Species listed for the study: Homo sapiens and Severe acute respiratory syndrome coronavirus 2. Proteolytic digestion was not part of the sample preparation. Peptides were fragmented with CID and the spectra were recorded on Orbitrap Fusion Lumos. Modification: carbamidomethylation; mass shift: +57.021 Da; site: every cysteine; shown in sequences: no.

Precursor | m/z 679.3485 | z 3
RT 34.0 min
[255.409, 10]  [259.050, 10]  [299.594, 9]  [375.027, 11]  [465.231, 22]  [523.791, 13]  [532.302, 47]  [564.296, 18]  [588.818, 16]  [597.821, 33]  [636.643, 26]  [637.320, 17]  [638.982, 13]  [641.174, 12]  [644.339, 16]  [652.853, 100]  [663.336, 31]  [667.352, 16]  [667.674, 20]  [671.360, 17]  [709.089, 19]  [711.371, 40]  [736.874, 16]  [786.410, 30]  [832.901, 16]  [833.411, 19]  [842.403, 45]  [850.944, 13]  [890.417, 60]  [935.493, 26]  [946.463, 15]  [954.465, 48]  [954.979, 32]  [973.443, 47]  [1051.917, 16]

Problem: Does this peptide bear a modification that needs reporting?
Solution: No, nothing to report.

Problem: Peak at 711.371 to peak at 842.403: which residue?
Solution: The interval measures 131.032 and matches methionine (M), residue mass 131.040.

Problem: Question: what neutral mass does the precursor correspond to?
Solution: 2035.024 Da, where the mass equals 3 times (m/z − 1.00728).

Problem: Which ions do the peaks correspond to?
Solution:
465.231 → y5
564.296 → y6 +V
711.371 → y7 +F
842.403 → y8 +M
973.443 → y9 +M
832.901 → y15 2+
890.417 → y16 2+ +D
954.465 → y17 2+ +K
935.493 → b8
532.302 → b9 2+ +K
597.821 → b10 2+ +M
663.336 → b11 2+ +M
736.874 → b12 2+ +F
786.410 → b13 2+ +V
523.791 → b9-NH3 2+
588.818 → b10-H2O 2+

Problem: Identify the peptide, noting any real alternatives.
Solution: {"KKDAKSNYKMMFVKSSGS": "confident"}

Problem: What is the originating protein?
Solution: Small acidic protein (SMAP, O00193, Homo sapiens), residues 166 to 183.

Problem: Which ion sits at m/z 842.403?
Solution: m/z 842.403 is due to y8, that is, the last 8 residues (MFVKSSGS), charge 1+.

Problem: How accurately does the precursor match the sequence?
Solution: The calculated m/z comes out at 679.3483, for an error of +0.3 ppm.